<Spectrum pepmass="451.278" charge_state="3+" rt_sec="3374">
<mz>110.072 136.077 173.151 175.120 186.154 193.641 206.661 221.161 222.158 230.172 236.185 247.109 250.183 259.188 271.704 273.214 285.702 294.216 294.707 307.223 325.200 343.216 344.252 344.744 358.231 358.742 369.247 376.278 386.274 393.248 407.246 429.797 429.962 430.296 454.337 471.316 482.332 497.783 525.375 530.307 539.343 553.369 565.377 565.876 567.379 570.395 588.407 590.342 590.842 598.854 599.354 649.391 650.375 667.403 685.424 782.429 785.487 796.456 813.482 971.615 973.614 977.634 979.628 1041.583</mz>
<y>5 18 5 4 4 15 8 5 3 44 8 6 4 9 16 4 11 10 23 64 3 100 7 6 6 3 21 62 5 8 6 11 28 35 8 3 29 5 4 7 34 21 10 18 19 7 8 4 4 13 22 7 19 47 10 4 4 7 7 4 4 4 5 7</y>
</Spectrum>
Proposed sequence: (+229.16)-RLAN(+0.98)QYK(+229.16) (prob. 0.99)
Modified residues: a TMT 6/10/11-plex tag on the N-terminus, deamidation on N4 and a TMT 6/10/11-plex tag on K7
Chemical formula: C55[13C]8H104N14[15N]2O16
Calculated mass: 1350.8025 Da
Matched intensity: 50%
Bonds covered: 6 of 6
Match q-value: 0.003
From protein: Malate dehydrogenase (Oxaloacetate-decarboxylating) (NADP(+)) (Dhaf_3085, B8G047)
Organism: Desulfitobacterium hafniense
Measured neutral mass: 1350.812 Da
Order not shown by the fragments: none
Matched peaks:
m/z 376.278: y1
m/z 539.343: y2
m/z 667.403: y3
m/z 782.429: y4
m/z 386.274: b1
m/z 193.641: b1++
m/z 250.183: b2++
m/z 570.395: b3
m/z 285.702: b3++
m/z 685.424: b4
m/z 343.216: b4++
m/z 813.482: b5
m/z 407.246: b5++
m/z 649.391: y3-H2O
m/z 650.375: y3-NH3
m/z 482.332: b2-NH3
m/z 553.369: b3-NH3
m/z 796.456: b5-NH3
m/z 785.487: a5
m/z 136.077: Y immonium
m/z 230.172: tag ion

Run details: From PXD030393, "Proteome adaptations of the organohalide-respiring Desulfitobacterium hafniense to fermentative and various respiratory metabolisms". This one is from Desulfitobacterium hafniense DCB-2. Sample details: strain: DCB-2; material: cells; extract: OFF-Gel peptide fraction; fraction: 12. Digestion enzyme: trypsin. Fragmentation: HCD; instrument: Orbitrap Fusion Lumos.